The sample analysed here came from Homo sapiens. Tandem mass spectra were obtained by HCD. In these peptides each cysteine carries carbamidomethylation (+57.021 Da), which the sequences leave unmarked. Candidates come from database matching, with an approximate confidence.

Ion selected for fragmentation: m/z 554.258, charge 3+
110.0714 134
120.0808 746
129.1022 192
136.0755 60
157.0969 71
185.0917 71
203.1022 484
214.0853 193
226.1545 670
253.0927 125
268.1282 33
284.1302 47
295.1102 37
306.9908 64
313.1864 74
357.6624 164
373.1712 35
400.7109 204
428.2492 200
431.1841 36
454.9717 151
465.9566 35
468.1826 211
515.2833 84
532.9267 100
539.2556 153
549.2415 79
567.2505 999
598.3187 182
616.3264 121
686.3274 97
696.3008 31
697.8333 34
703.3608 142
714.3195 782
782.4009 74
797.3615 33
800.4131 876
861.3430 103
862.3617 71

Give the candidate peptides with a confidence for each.
  HDSAGVFM(ox)PSTSPKPS | 99%

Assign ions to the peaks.
m/z 567.2505: b6
m/z 800.4131: y8
m/z 714.3195: b7
m/z 120.0808: imm. F
m/z 226.1545: int(PK)
m/z 203.1022: y2
m/z 468.1826: b5
m/z 400.7109: y8(2+)
m/z 428.2492: y4
m/z 598.3187: y6-18
m/z 357.6624: b7(2+)
m/z 539.2556: a6
m/z 703.3608: y7
m/z 110.0714: imm. H
m/z 253.0927: b2
m/z 616.3264: y6
m/z 532.9267: precursor-64(3+)
m/z 686.3274: y7-17
m/z 515.2833: y5
m/z 549.2415: b6-18
m/z 313.1864: y3-18
m/z 782.4009: y8-18
m/z 157.0969: y3-18(2+)
m/z 185.0917: y2-18
m/z 284.1302: b6(2+)
m/z 295.1102: int(FM(ox))
m/z 431.1841: b8(2+)
m/z 373.1712: int(PSTS)
m/z 797.3615: b8-64

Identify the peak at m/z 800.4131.
You are looking at y8 at m/z 800.4131, which corresponds to the last 8 residues (PSTSPKPS), charge 1+.

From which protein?
Odontogenic ameloblast-associated protein (ODAM, A1E959), residues 234 to 249.

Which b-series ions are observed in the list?
b2, b5, b6, b7 and b8.

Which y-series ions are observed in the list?
y2, y4, y5, y6, y7 and y8.